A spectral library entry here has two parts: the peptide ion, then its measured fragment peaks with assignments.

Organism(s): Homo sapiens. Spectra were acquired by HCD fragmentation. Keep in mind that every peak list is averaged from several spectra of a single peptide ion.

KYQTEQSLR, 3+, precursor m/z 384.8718
101.071 21 imm Q
102.055 50 imm E
107.049 8
112.087 8 imm R-17
115.087 9
116.071 7
129.066 7
130.050 20
136.076 22 imm Y
158.092 21 y1-17
167.055 7
167.081 15
167.118 10
173.128 19 internal SL-28
175.119 100 y1
181.097 6
185.092 12
185.128 7
195.076 11
195.113 15
198.087 7
201.123 11 internal SL
203.103 9
212.103 11 internal QT-18
212.140 13
213.087 6
221.110 22
225.043 14
229.623 10
230.114 8 internal QT
235.108 8
239.095 12
239.150 6
243.145 11 y4-18^2
243.621 7
247.144 12
252.134 7 b4-18^2
256.177 5
271.177 12 y2-17
274.155 10 b2-18
275.139 16 b2-17
288.203 29 y2
292.129 11 internal YQ
292.166 30 b2
299.061 10
358.209 5 y3-17
375.166 6 internal YQT-18
375.204 12
375.235 91 y3
393.177 6 internal YQT
402.214 15 b3-18
403.197 7 b3-17
420.225 16 b3
468.257 11
476.251 6
485.284 15 y4-18
486.268 43 y4-17
503.260 21 b4-18
503.295 87 y4
521.273 13 b4
597.300 28
614.326 9 y5-18
632.336 6 y5
650.317 6 b5
Confidence: very strong

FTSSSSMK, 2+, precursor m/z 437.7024
69.360 3
70.066 10
72.082 6
84.045 9
84.081 31 imm K-17
86.097 36
88.040 7
91.055 3
98.985 3
102.055 11
110.072 16
112.088 5
115.087 7
116.072 3
120.072 8
120.081 100 imm F
120.090 6
129.103 40 y1-18
130.087 7 y1-17
134.081 4
136.076 34
147.113 14 y1
158.094 5
167.083 3
175.119 22
176.107 44
186.092 5
197.130 5
209.093 6
210.571 5
221.129 27 a2
226.118 5
231.113 3 b2-18
232.139 4
244.065 7
249.122 4 b2
258.156 10
265.118 4
278.153 9 y2
303.216 6
313.115 4
321.190 4
322.155 13
331.127 3
346.160 5
355.611 3
365.186 5 y3
373.183 26
417.256 5
452.223 6 y4
539.255 7 y5
556.387 3
626.279 20 y6
627.292 5 y6 M+1
727.336 7 y7
Confidence: very strong